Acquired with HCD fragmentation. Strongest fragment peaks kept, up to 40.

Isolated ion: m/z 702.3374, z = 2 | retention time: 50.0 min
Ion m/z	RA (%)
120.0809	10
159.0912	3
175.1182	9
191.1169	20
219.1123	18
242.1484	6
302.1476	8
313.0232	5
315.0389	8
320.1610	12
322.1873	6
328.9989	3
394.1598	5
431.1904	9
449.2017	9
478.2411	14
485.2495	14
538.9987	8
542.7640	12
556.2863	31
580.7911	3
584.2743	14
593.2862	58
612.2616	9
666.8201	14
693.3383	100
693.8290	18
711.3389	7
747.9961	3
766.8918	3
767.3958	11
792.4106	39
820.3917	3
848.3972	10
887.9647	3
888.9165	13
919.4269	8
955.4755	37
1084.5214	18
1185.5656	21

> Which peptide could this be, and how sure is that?
AFTEYVHAYFR - 99%

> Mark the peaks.
120.0809 (Imm-F); 175.1182 (y1); 191.1169 (a2); 219.1123 (b2); 302.1476 (b3-18); 320.1610 (b3); 322.1873 (y2); 394.1598 (internal TEY); 431.1904 (b4-18); 449.2017 (b4); 478.2411 (y7^2); 485.2495 (y3); 542.7640 (y8^2); 556.2863 (y4); 584.2743 (a5); 593.2862 (y9^2); 612.2616 (b5); 666.8201 (y10^2); 693.3383 (y5); 693.8290 (p-17^2); 711.3389 (b6); 792.4106 (y6); 820.3917 (a7); 848.3972 (b7); 919.4269 (b8); 955.4755 (y7); 1084.5214 (y8); 1185.5656 (y9)

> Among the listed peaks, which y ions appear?
y1, y2, y3, y4, y5, y6, y7, y8, y9 and y10.

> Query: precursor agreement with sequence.
Error -4.8 ppm vs. calculated m/z 702.3408.